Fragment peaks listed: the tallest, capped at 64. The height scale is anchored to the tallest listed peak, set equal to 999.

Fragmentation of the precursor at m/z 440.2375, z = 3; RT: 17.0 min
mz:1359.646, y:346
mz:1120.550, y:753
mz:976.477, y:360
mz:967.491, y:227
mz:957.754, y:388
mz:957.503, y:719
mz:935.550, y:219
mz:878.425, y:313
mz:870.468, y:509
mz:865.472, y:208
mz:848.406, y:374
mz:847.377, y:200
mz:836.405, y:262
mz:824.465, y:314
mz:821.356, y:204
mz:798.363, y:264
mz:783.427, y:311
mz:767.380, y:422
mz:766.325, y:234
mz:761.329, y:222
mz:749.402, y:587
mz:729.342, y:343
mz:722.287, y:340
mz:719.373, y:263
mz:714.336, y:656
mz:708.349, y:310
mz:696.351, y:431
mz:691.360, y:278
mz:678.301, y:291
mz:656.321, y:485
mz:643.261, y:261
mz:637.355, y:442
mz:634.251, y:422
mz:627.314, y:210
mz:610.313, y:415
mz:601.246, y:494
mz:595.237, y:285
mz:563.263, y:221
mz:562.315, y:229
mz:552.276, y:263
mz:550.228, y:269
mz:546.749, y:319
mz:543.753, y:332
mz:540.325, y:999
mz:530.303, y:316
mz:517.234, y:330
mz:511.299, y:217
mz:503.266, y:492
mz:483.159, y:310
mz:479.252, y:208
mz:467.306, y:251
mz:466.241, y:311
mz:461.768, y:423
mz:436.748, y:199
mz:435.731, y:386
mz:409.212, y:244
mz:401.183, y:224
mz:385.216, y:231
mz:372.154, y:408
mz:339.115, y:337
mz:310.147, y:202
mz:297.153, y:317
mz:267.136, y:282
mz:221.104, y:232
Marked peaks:
y8 2+ 435.731
y9 2+ 479.252
y10-NH3 2+ 552.276
y11 2+ 610.313
y7 783.427
y8 870.468
y9 957.503
y10 1120.550
Candidate: VVYSSKDPAQPK
How sure: probable
Theoretical neutral mass: 1317.6929 Da
Error: -1.7 ppm
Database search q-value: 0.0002
Residues the ladder does not order: K6-K12

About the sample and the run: Organism: Homo sapiens. Experimental condition: material: esophageal biopsy. The digest was prepared with trypsin. Tandem mass spectra were obtained on timsTOF Pro 2.